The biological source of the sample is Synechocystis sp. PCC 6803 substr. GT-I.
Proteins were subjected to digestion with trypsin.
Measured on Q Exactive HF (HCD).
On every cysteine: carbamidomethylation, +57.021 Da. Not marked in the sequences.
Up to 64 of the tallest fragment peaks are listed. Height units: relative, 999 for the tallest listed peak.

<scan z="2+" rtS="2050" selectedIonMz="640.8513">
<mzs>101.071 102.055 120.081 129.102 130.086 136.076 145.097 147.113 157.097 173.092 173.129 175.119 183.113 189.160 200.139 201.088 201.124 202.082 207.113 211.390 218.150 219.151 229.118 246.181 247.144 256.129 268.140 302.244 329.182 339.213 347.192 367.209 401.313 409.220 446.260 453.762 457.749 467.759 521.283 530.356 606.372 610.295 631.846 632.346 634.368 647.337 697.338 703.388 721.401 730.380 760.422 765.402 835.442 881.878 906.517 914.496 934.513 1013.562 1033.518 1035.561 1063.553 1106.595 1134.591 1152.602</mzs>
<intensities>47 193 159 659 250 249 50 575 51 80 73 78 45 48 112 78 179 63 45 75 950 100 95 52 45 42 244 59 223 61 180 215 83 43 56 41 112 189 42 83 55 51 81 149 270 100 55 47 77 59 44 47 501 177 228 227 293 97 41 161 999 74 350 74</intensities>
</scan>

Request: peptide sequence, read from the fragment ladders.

The precursor m/z of 640.8513 at charge 2+ translates to a neutral mass of 1279.688 Da.

Starting from water plus a proton (19.018), the y series reads from the C-terminus:
y1 147.113: +128.095 = K
y2 218.150: +71.037 = A
y3 347.192: +129.042 = E
y4 446.260: +99.068 = V
y6 647.337: +201.077 = a gap that may be N + S (this step gives no order)
y7 760.422: +113.085 = L/I
y9 914.496: +154.074 = a gap that may be G + P (this step gives no order)
y10 1013.562: +99.066 = V
What is left from the last y ion to MH+: 267.13 = an unresolved gap

Take a proton (1.007) as the start and read the b series from the N-terminus:
b ion 268.140: +267.133 = an unresolved gap
b ion 367.209: +99.069 = V
b ion 521.283: +154.074 = a gap that may be G + P (this step gives no order)
b ion 634.368: +113.085 = L/I
b ion 721.401: +87.033 = S
b ion 835.442: +114.041 = N
b ion 934.513: +99.071 = V
b ion 1063.553: +129.040 = E
b ion 1134.591: +71.038 = A
Subtracting water and the last b ion from MH+: 128.09 = K

Partial sequence: [267.133 Da]V[154.074 Da]LSNVEAK. I and L are not distinguished.

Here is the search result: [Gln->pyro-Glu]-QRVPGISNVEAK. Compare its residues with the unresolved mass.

267.133: [Gln->pyro-Glu]-QR, 267.133 by calculation
154.074: PG, 154.074 by calculation
Total: 1279.688 Da calculated, 1279.688 Da from the precursor.

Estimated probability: 99%
Fragment assignments: y1+ = 147.113, y2+ = 218.150, y3+ = 347.192, y4+ = 446.260, y6+ = 647.337, y7+ = 760.422, y9+ = 914.496, y9++ = 457.749, y10+ = 1013.562, b2+ = 268.140, b3+ = 367.209, b5+ = 521.283, b6+ = 634.368, b7+ = 721.401, b8+ = 835.442, b9+ = 934.513, b9++ = 467.759, b10+ = 1063.553, b11+ = 1134.591, y1-H2O+ = 129.102, y1-NH3+ = 130.086, y2-H2O+ = 200.139, y2-NH3+ = 201.124, y3-H2O+ = 329.182, b7-H2O+ = 703.388, a3+ = 339.213, a6+ = 606.372, a9+ = 906.517, a10+ = 1035.561, a11+ = 1106.595, precursor-H2O++ = 631.846, internal-EA-CO = 173.092, internal-EA = 201.088, internal-SN = 202.082, internal-VE = 229.118, Imm-Q = 101.071, Imm-E = 102.055, y2+ 13C = 219.151